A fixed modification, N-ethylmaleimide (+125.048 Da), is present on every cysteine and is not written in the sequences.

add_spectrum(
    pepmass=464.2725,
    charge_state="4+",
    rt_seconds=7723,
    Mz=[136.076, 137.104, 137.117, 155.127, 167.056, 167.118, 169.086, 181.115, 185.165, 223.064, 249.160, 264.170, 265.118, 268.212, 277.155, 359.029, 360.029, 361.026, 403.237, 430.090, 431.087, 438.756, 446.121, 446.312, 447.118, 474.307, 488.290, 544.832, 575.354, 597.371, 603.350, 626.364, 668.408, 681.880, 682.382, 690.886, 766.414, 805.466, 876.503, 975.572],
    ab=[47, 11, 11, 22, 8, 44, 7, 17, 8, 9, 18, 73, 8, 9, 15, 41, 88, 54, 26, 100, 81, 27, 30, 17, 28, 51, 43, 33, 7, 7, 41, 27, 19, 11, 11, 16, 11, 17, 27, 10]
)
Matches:
#1 R(+10.01)PPLEYLVAHASELIK(+8.01) (confident, 99%)
Molecular formula: C73[13C]12H138N16[15N]6O23 | Intensity explained: 54% | Backbone bonds with an ion: 12 of 15 | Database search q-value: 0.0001
Marked peaks: 155.127: y1, 268.212: y2, 597.371: y5, 668.408: y6, 805.466: y7, 403.237: y7^2, 876.503: y8, 438.756: y8^2, 975.572: y9, 488.290: y9^2, 544.832: y10^2, 626.364: y11^2, 690.886: y12^2, 264.170: b2, 181.115: b3^2, 474.307: b4, 603.350: b5, 766.414: b6, 137.117: y1-18, 681.880: y12-18^2, 446.312: a4, 575.354: a5, 249.160: int YL-28, 277.155: int YL, 136.076: imm. Y, 682.382: y12-18^2 iso1

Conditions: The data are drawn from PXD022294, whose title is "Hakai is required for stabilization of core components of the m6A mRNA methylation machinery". Organism(s): Drosophila melanogaster. Experimental condition: strain: S2R+; material: cells; silac mix: Hakai knockdown (heavy) vs lacZ control knockdown (light), forward. Protease: trypsin. Spectra from Q Exactive Plus, fragmentation method HCD.